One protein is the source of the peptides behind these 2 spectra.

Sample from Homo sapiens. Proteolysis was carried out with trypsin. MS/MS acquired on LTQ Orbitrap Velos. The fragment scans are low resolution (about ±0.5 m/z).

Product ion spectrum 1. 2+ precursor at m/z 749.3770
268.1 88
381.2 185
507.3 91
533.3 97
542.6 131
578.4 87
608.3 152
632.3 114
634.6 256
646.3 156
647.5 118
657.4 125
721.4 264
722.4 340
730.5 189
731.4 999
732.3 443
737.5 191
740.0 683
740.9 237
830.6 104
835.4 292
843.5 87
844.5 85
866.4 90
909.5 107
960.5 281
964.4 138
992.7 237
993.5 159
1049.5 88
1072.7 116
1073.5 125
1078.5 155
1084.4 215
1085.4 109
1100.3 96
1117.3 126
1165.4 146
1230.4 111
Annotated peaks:
precursor-H2O++ 740.0
y6 722.4
y7 835.4
y3 381.2
y9 1078.5
y5 608.3
y10 1165.4
y8 964.4
b11 1117.3
b12 1230.4
b11-NH3 1100.3
y2 268.1
First choice: SGGMSNELNNIISR[+6.0201]
ID confidence: 99%

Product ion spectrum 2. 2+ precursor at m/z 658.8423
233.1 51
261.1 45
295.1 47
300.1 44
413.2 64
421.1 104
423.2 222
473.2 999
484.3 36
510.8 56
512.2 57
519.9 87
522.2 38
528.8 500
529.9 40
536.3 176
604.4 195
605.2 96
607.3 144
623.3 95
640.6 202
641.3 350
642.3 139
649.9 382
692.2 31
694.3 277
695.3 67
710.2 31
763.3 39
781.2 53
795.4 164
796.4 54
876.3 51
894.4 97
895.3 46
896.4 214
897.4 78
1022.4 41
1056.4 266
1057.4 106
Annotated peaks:
y9++ 528.8
precursor-H2O++ 649.9
y6 694.3
y9 1056.4
y3 423.2
y8 896.4
y4 536.3
y7 795.4
y5 607.3
y9 isotope 1057.4
b3 421.1
b8 894.4
b5 623.3
y9-H2O++ 519.9
y8 isotope 897.4
y6 isotope 695.3
y7 isotope 796.4
b7 781.2
a2 233.1
b8-H2O 876.3
y2 295.1
b8 isotope 895.3
b2 261.1
b9 1022.4
b7-H2O 763.3
b4 522.2
b6 710.2
b6-H2O 692.2
First choice: FIC[+57.0215]TTSAIQNR[+6.0201]
ID confidence: 99%

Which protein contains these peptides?
ATP-citrate synthase (ACLY, P53396).

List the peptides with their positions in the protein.
FICTTSAIQNR (18-28), SGGMSNELNNIISR (663-676).

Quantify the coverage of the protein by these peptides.
Covered: 25 of 1101 residues = 2%.